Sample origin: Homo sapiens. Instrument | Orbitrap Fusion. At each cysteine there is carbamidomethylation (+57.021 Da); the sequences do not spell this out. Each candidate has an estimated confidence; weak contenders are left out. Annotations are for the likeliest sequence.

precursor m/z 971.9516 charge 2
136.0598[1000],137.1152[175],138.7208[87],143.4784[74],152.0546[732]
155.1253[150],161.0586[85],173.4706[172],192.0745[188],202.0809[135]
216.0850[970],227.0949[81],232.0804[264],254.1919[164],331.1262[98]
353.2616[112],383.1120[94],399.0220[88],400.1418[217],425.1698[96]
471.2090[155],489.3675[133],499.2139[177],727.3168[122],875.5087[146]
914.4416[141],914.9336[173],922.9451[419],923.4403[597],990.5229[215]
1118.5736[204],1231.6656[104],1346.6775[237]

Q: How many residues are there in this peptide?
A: Peptide length = 16 residues.

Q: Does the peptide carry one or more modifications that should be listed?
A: Yes, as follows: phosphorylation on S4, a heavy SILAC label on K13 and a heavy SILAC label on K16.

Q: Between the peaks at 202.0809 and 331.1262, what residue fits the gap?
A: The separation is 129.0453, consistent with glutamate (E) at residue mass 129.0426.

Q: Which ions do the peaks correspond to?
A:
  923.4403 p-H3PO4^2 iso1
  922.9451 p-H3PO4^2
  1346.6775 y_11
  400.1418 b_4-H3PO4
  990.5229 y_8
  1118.5736 y_9
  499.2139 b_5-H3PO4
  137.1152 y_1-H2O
  254.1919 y_2
  155.1253 y_1
  875.5087 y_7
  202.0809 b_2
  489.3675 y_4
  727.3168 b_7-H3PO4
  353.2616 y_3
  1231.6656 y_10
  331.1262 b_3

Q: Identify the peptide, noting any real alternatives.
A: SNES[+79.9663]VDIQDQEEK[+8.0142]VVK[+8.0142]
Conf.: almost certain, 98%
Also possible: -